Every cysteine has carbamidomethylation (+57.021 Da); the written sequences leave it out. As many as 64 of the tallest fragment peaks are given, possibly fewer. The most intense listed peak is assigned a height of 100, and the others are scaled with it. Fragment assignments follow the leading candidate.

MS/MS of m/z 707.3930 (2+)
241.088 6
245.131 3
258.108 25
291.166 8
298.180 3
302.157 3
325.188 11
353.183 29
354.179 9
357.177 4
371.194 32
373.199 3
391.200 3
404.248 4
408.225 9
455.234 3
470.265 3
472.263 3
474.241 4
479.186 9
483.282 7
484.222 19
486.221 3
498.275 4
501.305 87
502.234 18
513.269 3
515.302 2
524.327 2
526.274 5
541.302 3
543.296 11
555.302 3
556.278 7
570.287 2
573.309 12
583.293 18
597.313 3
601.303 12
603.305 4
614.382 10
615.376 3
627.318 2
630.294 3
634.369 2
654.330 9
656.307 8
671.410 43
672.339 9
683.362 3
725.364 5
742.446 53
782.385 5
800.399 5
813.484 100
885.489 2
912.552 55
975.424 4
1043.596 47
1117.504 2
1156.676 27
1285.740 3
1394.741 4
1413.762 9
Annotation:
291.166 → y3 +SGK
404.248 → y4 +I
501.305 → y5 +P
614.382 → y6 +I
671.410 → y7 +G
742.446 → y8 +A
813.484 → y9 +A
912.552 → y10 +V
1043.596 → y11 +M
1156.676 → y12 +I
258.108 → b2 +EQ
371.194 → b3 +I
502.234 → b4 +M
601.303 → b5 +V
672.339 → b6 +A
800.399 → b8 +AG
353.183 → b3-H2O
484.222 → b4-H2O
583.293 → b5-H2O
654.330 → b6-H2O
725.364 → b7-H2O
782.385 → b8-H2O
474.241 → a4
573.309 → a5
245.131 → int(IM)
472.263 → int(QIMV)
Best match: EQIMVAAGIPISGK
Probability: 0.99
Formula: C62H108N16O19S | Theoretical neutral mass: 1412.7697 Da | Explained intensity: 79% | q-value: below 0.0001 | Order not shown by the fragments: E1-Q2, S12-K14

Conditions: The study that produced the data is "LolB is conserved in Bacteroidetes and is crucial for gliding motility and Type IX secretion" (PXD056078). Origin (species): Flavobacterium johnsoniae. Digestion of the proteins employed trypsin. Tandem mass spectra were obtained on timsTOF Pro.